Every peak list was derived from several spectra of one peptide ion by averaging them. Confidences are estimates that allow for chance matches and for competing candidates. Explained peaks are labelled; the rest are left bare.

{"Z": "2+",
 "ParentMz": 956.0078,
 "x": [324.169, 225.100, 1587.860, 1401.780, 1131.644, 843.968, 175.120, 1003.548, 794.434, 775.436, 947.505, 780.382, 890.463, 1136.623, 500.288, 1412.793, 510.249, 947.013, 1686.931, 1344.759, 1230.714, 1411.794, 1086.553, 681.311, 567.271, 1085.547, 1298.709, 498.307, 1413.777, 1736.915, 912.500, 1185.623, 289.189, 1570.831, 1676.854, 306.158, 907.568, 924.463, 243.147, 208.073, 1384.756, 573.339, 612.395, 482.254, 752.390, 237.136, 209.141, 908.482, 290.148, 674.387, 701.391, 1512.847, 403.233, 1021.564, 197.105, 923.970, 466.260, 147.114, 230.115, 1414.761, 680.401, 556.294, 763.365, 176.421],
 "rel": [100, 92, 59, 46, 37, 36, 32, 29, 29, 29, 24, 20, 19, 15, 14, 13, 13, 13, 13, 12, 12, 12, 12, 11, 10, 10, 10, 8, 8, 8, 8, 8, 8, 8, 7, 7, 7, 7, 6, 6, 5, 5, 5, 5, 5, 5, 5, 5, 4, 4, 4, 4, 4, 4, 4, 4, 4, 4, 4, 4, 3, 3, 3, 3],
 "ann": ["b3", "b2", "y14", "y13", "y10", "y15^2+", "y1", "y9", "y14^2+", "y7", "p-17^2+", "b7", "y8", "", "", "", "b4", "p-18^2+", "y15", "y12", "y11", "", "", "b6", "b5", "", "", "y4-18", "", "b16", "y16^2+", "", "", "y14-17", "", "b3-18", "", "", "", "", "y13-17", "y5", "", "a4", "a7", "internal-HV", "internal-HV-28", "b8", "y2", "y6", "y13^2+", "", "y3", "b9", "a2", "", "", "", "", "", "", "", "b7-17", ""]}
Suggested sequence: SHVWGNVKLDTTGLIDR (99%)
Mods: none
Bonds covered: 15 of 16
From protein: 3-oxoacyl-[acyl-carrier-protein] synthase 1 (fabB, P0A953)
Residues the ladder does not order: G13-L14

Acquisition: Sampled organism(s): Escherichia coli. How were the ions fragmented? By HCD.